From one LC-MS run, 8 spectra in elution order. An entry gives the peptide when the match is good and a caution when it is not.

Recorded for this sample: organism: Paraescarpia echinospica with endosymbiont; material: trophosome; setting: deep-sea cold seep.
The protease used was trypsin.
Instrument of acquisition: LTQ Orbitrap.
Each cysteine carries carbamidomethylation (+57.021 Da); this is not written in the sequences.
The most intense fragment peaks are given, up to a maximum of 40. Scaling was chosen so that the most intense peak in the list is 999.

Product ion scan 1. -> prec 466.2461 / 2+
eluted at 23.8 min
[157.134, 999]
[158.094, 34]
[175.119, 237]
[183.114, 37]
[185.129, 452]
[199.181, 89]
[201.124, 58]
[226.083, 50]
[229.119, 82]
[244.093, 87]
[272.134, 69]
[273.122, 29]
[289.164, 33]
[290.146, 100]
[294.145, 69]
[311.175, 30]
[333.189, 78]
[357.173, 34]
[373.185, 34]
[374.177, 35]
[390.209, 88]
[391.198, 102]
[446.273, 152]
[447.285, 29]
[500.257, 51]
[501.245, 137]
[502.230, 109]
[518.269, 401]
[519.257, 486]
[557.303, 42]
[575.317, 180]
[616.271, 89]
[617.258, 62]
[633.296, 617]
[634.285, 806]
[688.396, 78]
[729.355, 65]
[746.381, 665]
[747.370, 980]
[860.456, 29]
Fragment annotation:
- 175.119: y1
- 290.146: y2
- 391.198: y3
- 519.257: y4
- 634.285: y5
- 747.370: y6
- 860.456: y7
- 185.129: b2
- 158.094: y1-NH3
- 273.122: y2-NH3
- 373.185: y3-H2O
- 501.245: y4-H2O
- 502.230: y4-NH3
- 616.271: y5-H2O
- 617.258: y5-NH3
- 729.355: y6-H2O
- 157.134: a2
- 201.124: int(LD-CO)
- 229.119: int(LD)
Candidate: ALLDQTN(deam)R
Reliability: fairly high
Not ruled out: n/a
Precursor mass error: +0.6 ppm | Intensity explained: 63% | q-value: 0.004 | Measured neutral mass: 930.478 Da | Residues the ladder does not order: none

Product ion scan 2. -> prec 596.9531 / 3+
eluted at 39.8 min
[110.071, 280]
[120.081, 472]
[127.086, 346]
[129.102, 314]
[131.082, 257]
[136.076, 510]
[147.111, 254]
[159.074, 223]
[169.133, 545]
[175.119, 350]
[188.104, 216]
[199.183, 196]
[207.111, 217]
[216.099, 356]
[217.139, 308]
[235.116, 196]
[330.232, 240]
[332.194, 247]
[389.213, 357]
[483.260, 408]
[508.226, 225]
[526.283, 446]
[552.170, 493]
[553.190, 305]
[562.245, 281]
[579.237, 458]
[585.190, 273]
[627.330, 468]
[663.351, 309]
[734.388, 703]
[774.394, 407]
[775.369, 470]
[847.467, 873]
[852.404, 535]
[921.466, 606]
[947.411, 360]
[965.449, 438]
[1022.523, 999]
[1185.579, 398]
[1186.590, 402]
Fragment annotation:
- 147.111: y1
- 332.194: y3
- 389.213: y4
- 526.283: y5
- 627.330: y6
- 774.394: y7
- 921.466: y8
- 1022.523: y9
- 1185.579: y10
- 159.074: b2
- 129.102: y1-H2O
- 131.082: a2
- 110.071: immonium H
- 120.081: immonium F
- 136.076: immonium Y
- 1186.590: y10 isotope
Candidate: ASNTGTAYTFFTHGNAK as its M+1 isotope
Reliability: high
Not ruled out: n/a
Intensity explained: 42% | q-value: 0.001 | Measured neutral mass: 1787.837 Da (M+1 peak) | Residues the ladder does not order: A1-S2, N3-A7, N15-A16

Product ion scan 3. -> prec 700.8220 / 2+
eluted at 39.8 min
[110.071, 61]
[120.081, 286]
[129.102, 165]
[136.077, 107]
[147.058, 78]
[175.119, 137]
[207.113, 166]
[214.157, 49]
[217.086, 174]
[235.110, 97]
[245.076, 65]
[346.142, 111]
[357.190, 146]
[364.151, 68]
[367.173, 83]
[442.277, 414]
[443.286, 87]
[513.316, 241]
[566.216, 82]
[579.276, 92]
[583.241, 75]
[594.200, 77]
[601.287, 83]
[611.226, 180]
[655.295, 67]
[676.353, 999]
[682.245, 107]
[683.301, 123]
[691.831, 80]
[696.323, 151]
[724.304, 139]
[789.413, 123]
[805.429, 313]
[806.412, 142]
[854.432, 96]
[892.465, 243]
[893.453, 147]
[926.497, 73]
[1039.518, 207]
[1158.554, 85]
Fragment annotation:
- 175.119: y1
- 676.353: y6
- 789.413: y7
- 926.497: y8
- 611.226: b5
- 724.304: b6
- 110.071: immonium H
- 136.077: immonium Y
Candidate: WGDDHIPGSPYR as its M+1 isotope
Reliability: low
Not ruled out: n/a
Measured neutral mass: 1399.629 Da (M+1 peak)

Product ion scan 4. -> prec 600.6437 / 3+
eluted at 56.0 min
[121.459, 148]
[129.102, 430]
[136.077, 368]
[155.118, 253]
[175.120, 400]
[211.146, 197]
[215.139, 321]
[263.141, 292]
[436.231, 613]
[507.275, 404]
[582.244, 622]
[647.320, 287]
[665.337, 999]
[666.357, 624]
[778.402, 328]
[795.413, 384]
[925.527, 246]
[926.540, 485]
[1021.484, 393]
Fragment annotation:
- 175.120: y1
- 436.231: y4
- 507.275: y5
- 665.337: y7
- 795.413: b7
- 1021.484: b9
- 647.320: y7-H2O
- 215.139: a2
- 211.146: int(LP)
Candidate: ELTNHSLPEIGTAFGGR as its M+1 isotope
Reliability: fairly high
Not ruled out: n/a
Intensity explained: 51% | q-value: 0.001 | Measured neutral mass: 1798.909 Da (M+1 peak) | Residues the ladder does not order: E1-L7, P8-E9, G11-T12, F14-G16

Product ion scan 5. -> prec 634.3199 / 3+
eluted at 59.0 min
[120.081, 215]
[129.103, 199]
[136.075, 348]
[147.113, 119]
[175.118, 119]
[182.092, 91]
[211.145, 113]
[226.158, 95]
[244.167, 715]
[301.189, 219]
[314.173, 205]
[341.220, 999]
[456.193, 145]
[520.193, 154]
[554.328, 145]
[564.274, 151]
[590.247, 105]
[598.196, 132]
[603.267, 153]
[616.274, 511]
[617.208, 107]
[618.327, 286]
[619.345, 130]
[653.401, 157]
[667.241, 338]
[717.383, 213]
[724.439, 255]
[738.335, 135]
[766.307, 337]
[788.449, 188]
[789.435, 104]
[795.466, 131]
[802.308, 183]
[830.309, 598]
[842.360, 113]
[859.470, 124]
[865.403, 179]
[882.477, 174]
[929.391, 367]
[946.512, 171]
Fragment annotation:
- 147.113: y1
- 244.167: y2
- 301.189: y3
- 618.327: y6
- 717.383: y7
- 859.470: y9
- 946.512: y10
- 842.360: b9
- 129.103: y1-H2O
- 554.328: y6-CH4SO
- 653.401: y7-CH4SO
- 724.439: y8-CH4SO
- 795.466: y9-CH4SO
Candidate: EAGNSPNTALSAAVAM(ox)VGPK
Reliability: fairly high
Not ruled out: n/a
Precursor mass error: +1.0 ppm | Intensity explained: 31% | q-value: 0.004 | Measured neutral mass: 1899.938 Da | Residues the ladder does not order: E1-A9, A15-V17

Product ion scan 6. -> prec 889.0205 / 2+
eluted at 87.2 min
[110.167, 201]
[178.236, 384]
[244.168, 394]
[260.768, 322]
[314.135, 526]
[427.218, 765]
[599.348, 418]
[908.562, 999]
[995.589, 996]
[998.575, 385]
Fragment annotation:
- 244.168: y2
- 599.348: y5
- 908.562: y8
- 995.589: y9
- 314.135: int(PSE)
- 427.218: int(PSEL)
Candidate: LGAPSELISPLVQNLPK as its M+1 isotope
Reliability: fairly high
Not ruled out: n/a
Intensity explained: 76% | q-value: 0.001 | Measured neutral mass: 1776.026 Da (M+1 peak) | Residues the ladder does not order: L1-I8, P10-V12, Q13-L15, P16-K17

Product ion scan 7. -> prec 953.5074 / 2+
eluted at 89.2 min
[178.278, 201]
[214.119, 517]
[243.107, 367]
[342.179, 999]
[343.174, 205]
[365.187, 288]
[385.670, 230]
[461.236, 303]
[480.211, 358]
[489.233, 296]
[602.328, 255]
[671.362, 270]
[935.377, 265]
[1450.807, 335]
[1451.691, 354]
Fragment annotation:
- 365.187: y3
- 480.211: y4
- 214.119: b2
- 342.179: b3
- 243.107: int(NQ)
Candidate: VNQIGTLTETLAAIDM(ox)AK as its M+1 isotope
Reliability: low
Not ruled out: n/a
Measured neutral mass: 1905.000 Da (M+1 peak)

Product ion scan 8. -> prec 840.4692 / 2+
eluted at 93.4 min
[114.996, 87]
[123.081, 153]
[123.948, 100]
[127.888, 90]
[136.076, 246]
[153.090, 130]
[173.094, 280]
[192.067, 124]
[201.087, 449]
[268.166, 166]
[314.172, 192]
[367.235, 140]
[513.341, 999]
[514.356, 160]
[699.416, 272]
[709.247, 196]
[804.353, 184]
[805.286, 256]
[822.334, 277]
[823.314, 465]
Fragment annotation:
- 513.341: y5
- 699.416: y6
- 201.087: b2
- 314.172: b3
- 173.094: a2
- 268.166: int(PGL)
- 367.235: int(PGLV)
- 136.076: immonium Y
Candidate: AELYYNLLWPGLVK as its M+1 isotope
Reliability: fairly high
Not ruled out: n/a
Intensity explained: 55% | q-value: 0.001 | Measured neutral mass: 1678.924 Da (M+1 peak) | Residues the ladder does not order: A1-E2, Y4-L8, P10-K14